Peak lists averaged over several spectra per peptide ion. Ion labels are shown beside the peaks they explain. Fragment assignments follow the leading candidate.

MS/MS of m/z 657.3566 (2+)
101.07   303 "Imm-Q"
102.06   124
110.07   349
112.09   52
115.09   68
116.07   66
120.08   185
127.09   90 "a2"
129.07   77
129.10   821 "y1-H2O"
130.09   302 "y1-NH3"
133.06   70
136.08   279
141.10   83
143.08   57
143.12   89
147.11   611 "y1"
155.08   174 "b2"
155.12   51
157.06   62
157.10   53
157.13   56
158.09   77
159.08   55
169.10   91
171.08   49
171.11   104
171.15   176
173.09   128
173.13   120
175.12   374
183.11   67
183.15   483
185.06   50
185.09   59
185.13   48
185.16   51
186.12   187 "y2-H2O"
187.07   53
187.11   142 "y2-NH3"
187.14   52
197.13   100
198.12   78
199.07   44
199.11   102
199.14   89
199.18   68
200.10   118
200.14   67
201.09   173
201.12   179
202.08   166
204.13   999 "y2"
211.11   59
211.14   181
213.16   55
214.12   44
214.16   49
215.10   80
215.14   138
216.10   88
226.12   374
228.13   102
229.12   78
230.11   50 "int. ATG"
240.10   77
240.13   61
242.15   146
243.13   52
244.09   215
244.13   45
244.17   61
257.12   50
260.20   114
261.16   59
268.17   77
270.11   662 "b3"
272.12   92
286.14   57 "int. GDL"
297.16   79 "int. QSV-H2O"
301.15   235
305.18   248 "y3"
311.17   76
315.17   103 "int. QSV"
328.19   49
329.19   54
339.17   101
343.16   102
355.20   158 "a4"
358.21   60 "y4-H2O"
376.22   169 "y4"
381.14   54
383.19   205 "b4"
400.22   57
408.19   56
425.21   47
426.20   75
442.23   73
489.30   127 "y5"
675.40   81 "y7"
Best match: PGDLQQSVLATGK (99%)
Elemental formula: C56H96N16O20; Theoretical neutral mass: 1312.6987 Da; Explained intensity: 41%; Cleavages seen: 9 of 12; From protein: Macrolide export protein MacA (macA, P75830); Protein's organism: Escherichia coli; Order not fixed by the main ion series: P1-G2, S7-V8

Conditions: Organism of origin: Escherichia coli. Spectra were acquired by HCD fragmentation.